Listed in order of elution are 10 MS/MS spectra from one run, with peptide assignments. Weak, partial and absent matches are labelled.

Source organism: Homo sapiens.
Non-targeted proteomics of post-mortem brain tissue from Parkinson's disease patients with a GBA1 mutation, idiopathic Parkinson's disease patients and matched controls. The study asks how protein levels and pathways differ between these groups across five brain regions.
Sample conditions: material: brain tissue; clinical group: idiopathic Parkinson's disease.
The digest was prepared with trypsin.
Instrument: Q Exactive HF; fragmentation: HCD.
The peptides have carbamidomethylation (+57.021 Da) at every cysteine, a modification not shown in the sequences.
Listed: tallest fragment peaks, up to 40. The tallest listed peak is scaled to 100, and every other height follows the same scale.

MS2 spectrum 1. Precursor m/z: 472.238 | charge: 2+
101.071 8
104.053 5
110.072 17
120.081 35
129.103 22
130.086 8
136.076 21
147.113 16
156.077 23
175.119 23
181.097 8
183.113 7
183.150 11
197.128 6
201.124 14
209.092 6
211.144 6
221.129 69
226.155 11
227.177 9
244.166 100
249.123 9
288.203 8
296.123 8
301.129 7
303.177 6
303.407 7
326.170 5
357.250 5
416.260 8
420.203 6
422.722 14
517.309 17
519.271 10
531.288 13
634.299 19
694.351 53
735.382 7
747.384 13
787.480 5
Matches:
  [-17.0265]-QPSMTLQR | highly likely, 90%
Mods: cyclisation to pyroglutamate on the N-terminus; Monoisotopic mass: 942.4593 Da; Cleavages seen: 6 of 7; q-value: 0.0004; Order taken from the database: Q1-P2
Annotation:
y1	175.119
y4	517.309
Imm-Q	101.071
y3	416.260
a2	181.097
b3	296.123
y6	735.382
b2	209.092
y2	303.177
Imm-M	104.053

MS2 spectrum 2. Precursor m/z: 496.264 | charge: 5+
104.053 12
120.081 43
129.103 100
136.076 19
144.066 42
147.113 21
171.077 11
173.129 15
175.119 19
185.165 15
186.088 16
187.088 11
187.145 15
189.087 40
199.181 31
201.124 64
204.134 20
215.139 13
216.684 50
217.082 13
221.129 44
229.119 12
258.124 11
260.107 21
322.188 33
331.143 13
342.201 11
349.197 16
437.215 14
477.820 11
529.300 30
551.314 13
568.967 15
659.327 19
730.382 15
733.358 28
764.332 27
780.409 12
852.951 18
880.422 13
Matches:
  DTDISIKPEGVREPDKPAPVEGK | highly likely, 90%
Mods: none; Monoisotopic mass: 2476.2809 Da; Cleavages seen: 6 of 22; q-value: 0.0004; Order taken from the database: D1-T2, D3-K7, P8-K16, P17-A18, P19-E21
Annotation:
y1-H2O	129.103
a2	189.087
y5	529.300
y1	147.113
y2	204.134
y16 2+	852.951
y7 2+	349.197
y16 3+	568.967
b2	217.082

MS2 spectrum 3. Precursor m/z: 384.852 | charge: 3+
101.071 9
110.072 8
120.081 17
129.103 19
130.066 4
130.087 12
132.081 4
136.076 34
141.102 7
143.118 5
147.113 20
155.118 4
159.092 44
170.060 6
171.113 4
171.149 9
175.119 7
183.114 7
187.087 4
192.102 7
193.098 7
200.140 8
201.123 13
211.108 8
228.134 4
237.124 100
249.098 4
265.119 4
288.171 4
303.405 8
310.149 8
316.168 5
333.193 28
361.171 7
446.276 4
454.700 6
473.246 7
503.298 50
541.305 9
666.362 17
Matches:
  NLWEHYYK | less likely, 30%
Annotation:
y3 2+	237.124
Imm-W	159.092
Imm-Y	136.076
y1	147.113
y1-H2O	129.103
y1-NH3	130.087
b2-NH3	211.108
Imm-H	110.072
a2	200.140
y5-H2O 2+	361.171
y3	473.246
y6-NH3 2+	454.700
b2	228.134

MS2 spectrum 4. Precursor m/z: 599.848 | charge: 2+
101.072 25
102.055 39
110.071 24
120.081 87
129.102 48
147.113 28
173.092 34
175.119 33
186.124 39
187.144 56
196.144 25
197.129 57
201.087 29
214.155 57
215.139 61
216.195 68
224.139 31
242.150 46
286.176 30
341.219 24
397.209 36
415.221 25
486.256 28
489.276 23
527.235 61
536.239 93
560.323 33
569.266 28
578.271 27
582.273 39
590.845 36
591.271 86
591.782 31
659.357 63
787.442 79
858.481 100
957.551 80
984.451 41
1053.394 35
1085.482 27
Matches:
  QLVAGAVAGAVSR | almost certain, 99%
Mods: none; Monoisotopic mass: 1197.6830 Da; Cleavages seen: 6 of 12; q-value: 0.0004; Order taken from the database: Q1-L2, G5-V7, G9-S12
Annotation:
y10	858.481
y11	957.551
y9	787.442
a2	214.155
b2	242.150
prec-H2O 2+	590.845
y6	560.323
y1	175.119
b2-H2O	224.139
a1	101.072
b3	341.219
y5	489.276

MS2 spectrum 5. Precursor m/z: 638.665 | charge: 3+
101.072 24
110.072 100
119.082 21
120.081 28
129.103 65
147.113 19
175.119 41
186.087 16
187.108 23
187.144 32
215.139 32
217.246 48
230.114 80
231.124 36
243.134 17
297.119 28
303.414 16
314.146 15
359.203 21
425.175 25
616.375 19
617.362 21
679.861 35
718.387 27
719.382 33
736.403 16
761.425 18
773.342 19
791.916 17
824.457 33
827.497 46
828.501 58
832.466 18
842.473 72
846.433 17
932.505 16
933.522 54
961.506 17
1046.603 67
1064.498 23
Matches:
  EGQQLMQEKPELAASVR | highly likely, 90%
Mods: none; Monoisotopic mass: 1912.9677 Da; Cleavages seen: 5 of 16; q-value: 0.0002; Order taken from the database: E1-Q4, M6-K9, P10-E11, L12-V16
Annotation:
int. AAS	230.114
y8	842.473
y1	175.119
y12 2+	679.861
y8-H2O	824.457
b3-H2O	297.119
b4-H2O	425.175
Imm-Q	101.072
y6	616.375
y14-NH3 2+	791.916
y13 2+	736.403
int. GQQ	314.146

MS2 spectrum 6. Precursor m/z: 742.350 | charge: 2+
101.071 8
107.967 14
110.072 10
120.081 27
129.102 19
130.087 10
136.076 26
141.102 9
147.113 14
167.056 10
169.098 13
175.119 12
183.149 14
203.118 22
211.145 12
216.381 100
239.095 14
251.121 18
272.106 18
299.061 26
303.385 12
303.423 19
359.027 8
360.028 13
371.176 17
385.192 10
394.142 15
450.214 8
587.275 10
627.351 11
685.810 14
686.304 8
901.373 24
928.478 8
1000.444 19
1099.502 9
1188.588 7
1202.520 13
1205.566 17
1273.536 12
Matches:
  FMDYVQLHSTDK | highly likely, 90%
Mods: none; Monoisotopic mass: 1482.6813 Da; Cleavages seen: 5 of 11; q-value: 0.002; Order taken from the database: F1-M2, Y4-L7, S9-D11
Annotation:
Imm-F	120.081
Imm-Y	136.076
y1-H2O	129.102
a2	251.121
y10	1205.566
b3	394.142
y1	147.113
Imm-H	110.072
y5	587.275
y1-NH3	130.087
Imm-Q	101.071
y4	450.214

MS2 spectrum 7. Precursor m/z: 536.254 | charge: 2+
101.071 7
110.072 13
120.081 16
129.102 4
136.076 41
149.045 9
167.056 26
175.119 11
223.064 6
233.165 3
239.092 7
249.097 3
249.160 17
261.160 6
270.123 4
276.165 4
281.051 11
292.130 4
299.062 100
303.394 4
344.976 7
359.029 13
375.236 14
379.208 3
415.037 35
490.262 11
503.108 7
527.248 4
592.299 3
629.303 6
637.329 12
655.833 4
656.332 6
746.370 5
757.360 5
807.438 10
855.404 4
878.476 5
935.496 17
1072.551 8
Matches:
  QWQSYFGR | almost certain, 99%
Mods: none; Monoisotopic mass: 1070.4934 Da; Cleavages seen: 4 of 7; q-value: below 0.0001; Order taken from the database: Q1-W2, S4-Y5, F6-G7
Annotation:
Imm-Y	136.076
Imm-F	120.081
y1	175.119
a1	101.071
y5	629.303
y6	757.360
prec-H2O 2+	527.248
y3	379.208
Probable co-eluting peptide: LYQQHGAGLFDVTR (3+), giving y2 276.165, y3 375.236, y4 490.262, y5 637.329, y7 807.438, y8 878.476, y9 935.496, y10 1072.551

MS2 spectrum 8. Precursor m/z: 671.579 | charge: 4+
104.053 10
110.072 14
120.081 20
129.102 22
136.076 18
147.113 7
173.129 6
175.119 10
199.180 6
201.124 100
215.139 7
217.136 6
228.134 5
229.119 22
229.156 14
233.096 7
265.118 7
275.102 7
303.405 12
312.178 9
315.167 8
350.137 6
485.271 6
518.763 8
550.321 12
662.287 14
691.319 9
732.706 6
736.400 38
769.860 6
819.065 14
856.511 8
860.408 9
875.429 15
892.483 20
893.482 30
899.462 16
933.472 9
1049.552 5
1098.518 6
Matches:
  DIMEDTIEDKLDTKHYPYISTR | highly likely, 90%
Mods: none; Monoisotopic mass: 2682.2847 Da; Cleavages seen: 6 of 21; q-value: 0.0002; Order taken from the database: D1-I2, M3-I7, E8-K14, P17-T21
Annotation:
a2	201.124
y6	736.400
b2	229.119
Imm-Y	136.076
y7	899.462
Imm-H	110.072
y20 3+	819.065
Imm-M	104.053
y1	175.119
y15 2+	933.472
y8 2+	518.763
int. TI	215.139
Probable co-eluting peptide: LGGSAVISLEGKPL (2+), giving b3 228.134, y2 229.156, b4 315.167, b6 485.271, y8 856.511

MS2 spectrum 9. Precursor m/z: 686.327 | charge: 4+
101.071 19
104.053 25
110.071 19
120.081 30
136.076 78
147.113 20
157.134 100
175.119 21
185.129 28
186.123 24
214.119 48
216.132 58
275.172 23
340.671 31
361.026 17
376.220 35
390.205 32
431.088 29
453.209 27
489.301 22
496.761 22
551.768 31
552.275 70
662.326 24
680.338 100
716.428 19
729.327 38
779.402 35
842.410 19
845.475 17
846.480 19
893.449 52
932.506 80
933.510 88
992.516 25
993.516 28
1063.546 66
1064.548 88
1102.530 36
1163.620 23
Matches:
  AIYDIDRPDMISYSPYISHSAGDR | about even, 60%
Annotation:
a2	157.134
Imm-Y	136.076
y7	729.327
y10	1102.530
y10 2+	551.768
b2	185.129
Imm-M	104.053
y1	175.119
Imm-H	110.071
y8	842.410
Probable co-eluting peptide: HSVEVQVNVMSENILTGAK (3+), giving y1 147.113, y3 275.172, y4 376.220, b4 453.209, y5 489.301, b5 552.275, b6 680.338, y7 716.428, b7 779.402, y8 845.475, b8 893.449, y9 932.506, b9 992.516, y10 1063.546

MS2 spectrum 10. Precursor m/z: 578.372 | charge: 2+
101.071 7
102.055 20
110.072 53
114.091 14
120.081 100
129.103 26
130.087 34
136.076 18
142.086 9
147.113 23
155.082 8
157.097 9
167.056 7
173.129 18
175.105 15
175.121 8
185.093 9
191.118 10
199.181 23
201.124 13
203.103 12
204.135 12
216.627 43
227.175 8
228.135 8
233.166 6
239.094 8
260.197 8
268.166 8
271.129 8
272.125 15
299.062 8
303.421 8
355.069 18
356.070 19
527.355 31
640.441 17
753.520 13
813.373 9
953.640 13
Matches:
  TTSLILPGIIK | almost certain, 99%
Mods: none; Monoisotopic mass: 1154.7275 Da; Cleavages seen: 6 of 10; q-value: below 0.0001; Order taken from the database: S3-L4, P7-I9
Annotation:
y1-NH3	130.087
y5	527.355
y1-H2O	129.103
y1	147.113
y6	640.441
b3-H2O	272.125
a2	175.105
y9	953.640
y7	753.520
b2	203.103
b2-H2O	185.093
int. LPG	268.166
y2	260.197